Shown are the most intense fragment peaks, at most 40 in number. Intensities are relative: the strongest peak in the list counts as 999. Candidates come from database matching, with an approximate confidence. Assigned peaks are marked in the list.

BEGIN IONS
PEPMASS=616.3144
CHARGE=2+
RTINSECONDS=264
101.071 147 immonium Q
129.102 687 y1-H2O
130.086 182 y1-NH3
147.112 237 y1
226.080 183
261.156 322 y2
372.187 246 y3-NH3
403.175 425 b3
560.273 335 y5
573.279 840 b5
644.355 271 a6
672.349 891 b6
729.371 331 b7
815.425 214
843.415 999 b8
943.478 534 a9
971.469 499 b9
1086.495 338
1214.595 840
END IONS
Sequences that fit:
  RMDVAVGNQNK (confidence 99%)
Modifications: none
Formula: C49H86N18O17S
Calculated monoisotopic mass: 1230.6139 Da
Precursor error: +0.3 ppm
Backbone bonds with an ion: 7 of 10
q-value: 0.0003
Residues whose order the peaks leave open: R1-D3, V4-A5

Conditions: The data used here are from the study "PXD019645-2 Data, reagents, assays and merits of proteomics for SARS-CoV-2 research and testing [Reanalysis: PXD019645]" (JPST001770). Digestion: trypsin. Analysis was carried out on Orbitrap Fusion Lumos.